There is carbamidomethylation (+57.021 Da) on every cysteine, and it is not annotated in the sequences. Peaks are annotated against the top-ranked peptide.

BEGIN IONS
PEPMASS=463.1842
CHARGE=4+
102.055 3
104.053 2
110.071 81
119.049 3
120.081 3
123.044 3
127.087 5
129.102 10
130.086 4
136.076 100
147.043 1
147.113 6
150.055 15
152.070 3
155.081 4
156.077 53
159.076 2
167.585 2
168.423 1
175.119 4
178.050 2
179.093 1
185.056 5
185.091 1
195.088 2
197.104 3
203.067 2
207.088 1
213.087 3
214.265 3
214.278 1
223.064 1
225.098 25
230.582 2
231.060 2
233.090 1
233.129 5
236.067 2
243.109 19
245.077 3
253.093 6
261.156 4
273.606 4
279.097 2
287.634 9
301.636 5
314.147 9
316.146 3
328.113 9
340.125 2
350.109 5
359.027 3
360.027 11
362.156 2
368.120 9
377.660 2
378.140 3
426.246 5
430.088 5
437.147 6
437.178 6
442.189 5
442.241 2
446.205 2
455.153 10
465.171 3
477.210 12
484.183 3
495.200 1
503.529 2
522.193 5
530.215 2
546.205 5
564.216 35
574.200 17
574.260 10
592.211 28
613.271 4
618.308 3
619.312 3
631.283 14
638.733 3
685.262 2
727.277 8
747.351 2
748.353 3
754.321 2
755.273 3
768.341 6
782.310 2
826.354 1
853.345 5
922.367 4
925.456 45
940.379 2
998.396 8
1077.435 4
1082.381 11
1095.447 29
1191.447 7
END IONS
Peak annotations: y1 +H = 156.077 | y2 +S = 243.109 | y3 +A = 314.147 | y4 +Y = 477.210 | y5 +P = 574.260 | y5^2 = 287.634 | y6 +G = 631.283 | y6^2 = 316.146 | y7 +H = 768.341 | y8^2 +D = 442.189 | y9 +D = 998.396 | y10 +P = 1095.447 | b2 +DD = 231.060 | b3 +H = 368.120 | b4 +S = 455.153 | b5 +H = 592.211 | b6 +Y = 755.273 | b6^2 = 378.140 | b8^2 +PD = 484.183 | b9 +D = 1082.381 | b11^2 +HG = 638.733 | y2-H2O = 225.098 | y6-H2O = 613.271 | y10-H2O = 1077.435 | b3-H2O = 350.109 | b5-H2O = 574.200 | a2 = 203.067 | a3 = 340.125 | a5 = 564.216 | a6 = 727.277 | internal GP-CO = 127.087 | internal GP = 155.081 | internal AS = 159.076 | internal PD-CO = 185.091 | internal HG = 195.088 | internal PD = 213.087 | internal DH = 253.093 | internal PDD = 328.113 | internal HSH = 362.156 | internal PDDH = 465.171 | internal PDDHG = 522.193 | imm. H = 110.071 | imm. Y = 136.076
Top candidate: DDHSHYPDDHGPYASH (0.99)
PTMs: none; Formula: C79H100N24O29; Calculated monoisotopic mass: 1848.7088 Da; Error: -0.6 ppm; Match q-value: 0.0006; Residues whose order the peaks leave open: none

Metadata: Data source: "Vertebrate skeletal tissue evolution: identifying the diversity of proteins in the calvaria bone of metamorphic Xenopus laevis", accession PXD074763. Sampled organism(s): Xenopus laevis. Conditions of this sample: material: calvaria bone (frontoparietal); time: stage NF60 (metamorphic tadpole). Cleavage enzyme: trypsin. Instrument for these spectra: Q Exactive HF-X. Where isotope peaks gave a fragment's charge, it was converted to its singly charged m/z.